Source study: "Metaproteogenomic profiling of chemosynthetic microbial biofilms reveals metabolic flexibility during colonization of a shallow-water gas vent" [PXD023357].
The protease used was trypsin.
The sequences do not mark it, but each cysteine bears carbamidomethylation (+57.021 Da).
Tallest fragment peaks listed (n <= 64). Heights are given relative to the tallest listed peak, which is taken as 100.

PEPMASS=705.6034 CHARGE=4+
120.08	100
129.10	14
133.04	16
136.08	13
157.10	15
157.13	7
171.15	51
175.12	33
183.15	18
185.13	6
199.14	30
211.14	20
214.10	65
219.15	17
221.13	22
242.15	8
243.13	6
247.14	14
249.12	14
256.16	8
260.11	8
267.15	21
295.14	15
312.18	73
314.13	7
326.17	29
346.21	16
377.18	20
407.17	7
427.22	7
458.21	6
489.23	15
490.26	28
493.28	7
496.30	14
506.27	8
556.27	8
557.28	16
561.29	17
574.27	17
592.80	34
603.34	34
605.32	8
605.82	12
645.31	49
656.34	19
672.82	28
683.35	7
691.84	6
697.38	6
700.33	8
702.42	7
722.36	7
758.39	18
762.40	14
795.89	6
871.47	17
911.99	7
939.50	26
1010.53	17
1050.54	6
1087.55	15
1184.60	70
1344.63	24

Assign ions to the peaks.
120.08  Imm-F
312.18  y2
1184.60  y10
171.15  a2
645.31  y5
592.80  y10^2+
175.12  y1
199.14  b2
326.17  internal PLD
672.82  y11^2+
1344.63  y11
221.13  internal FT-CO
267.15  internal FF-CO
211.14  internal PL
656.34  b5
758.39  y6
183.15  internal PL-CO
871.47  y7
574.27  y4
219.15  internal VF-CO
557.28  internal VFFY
346.21  b3
133.04  Imm-C(cam)
295.14  internal FF
1087.55  y9
489.23  internal YPLD
247.14  internal VF
249.12  internal FT
136.08  Imm-Y
260.11  internal VC
157.13  internal LA-CO
407.17  internal FVC
722.36  y12^2+
427.22  internal PSEI
493.28  b4
314.13  internal PSE
243.13  internal EI
185.13  internal LA
458.21  internal FFY
795.89  y13^2+

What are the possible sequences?
VVFFYPLDFTFVCPSEILAFDHR
How sure: 99%